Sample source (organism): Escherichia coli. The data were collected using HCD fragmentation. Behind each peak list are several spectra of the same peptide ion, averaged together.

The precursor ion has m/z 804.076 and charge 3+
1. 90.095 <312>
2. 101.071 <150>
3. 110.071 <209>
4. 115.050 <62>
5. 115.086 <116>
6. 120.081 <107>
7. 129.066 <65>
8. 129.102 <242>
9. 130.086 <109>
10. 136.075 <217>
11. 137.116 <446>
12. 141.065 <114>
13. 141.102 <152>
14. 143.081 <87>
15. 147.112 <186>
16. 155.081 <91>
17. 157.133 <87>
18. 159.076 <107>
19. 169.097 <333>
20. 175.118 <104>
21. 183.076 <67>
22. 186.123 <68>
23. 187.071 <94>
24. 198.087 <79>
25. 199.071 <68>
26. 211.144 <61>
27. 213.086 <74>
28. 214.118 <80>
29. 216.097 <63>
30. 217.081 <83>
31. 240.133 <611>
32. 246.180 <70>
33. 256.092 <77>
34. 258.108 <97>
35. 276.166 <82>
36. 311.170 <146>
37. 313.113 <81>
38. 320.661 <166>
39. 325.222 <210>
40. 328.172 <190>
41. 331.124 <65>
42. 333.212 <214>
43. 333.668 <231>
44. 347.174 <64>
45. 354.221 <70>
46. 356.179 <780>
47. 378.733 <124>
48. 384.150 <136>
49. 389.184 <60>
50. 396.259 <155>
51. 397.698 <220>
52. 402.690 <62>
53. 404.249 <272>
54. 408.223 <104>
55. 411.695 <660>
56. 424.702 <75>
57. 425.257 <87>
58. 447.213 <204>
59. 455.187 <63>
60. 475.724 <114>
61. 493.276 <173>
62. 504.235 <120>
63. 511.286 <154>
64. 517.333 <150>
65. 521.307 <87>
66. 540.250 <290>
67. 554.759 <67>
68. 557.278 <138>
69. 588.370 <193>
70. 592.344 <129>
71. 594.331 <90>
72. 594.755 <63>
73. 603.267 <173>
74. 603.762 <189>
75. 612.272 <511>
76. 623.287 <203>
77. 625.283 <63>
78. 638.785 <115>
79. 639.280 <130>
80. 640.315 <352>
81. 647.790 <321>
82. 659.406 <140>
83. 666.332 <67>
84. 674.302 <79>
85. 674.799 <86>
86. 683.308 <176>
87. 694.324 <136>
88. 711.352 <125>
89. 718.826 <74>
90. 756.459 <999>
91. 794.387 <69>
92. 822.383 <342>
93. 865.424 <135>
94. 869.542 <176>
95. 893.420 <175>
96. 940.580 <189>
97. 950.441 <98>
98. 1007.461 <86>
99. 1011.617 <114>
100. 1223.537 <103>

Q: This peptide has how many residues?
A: 26 amino acid residues.

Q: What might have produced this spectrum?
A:
1. GGGRPDMAQAGGT(+57.02)DAAALPAALASVK 0.99

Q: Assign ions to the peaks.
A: y_1+ at 147.112; y_2+ at 246.180; y_3+ at 333.212; y_4+ at 404.249; y_5+ at 517.333; y_6+ at 588.370; y_7+ at 659.406; y_8+ at 756.459; y_8++ at 378.733; y_9+ at 869.542; y_10+ at 940.580; y_11+ at 1011.617; b_2+ at 115.050; b_4+ at 328.172; b_6+ at 540.250; y_1-H2O+ at 129.102; y_1-NH3+ at 130.086; int. AAA at 214.118; int. PAA at 240.133; int. DAA at 258.108; int. GT(+57.02)D-H2O at 313.113; int. GT(+57.02)D at 331.124; int. PAALAS at 511.286; imm Q at 101.071

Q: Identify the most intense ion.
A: At m/z 756.459: y_8+, corresponding to the last 8 residues (PAALASVK), charge 1+.

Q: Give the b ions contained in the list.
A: b2, b4 and b6.

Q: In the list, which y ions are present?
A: y1, y2, y3, y4, y5, y6, y7, y8, y9, y10 and y11.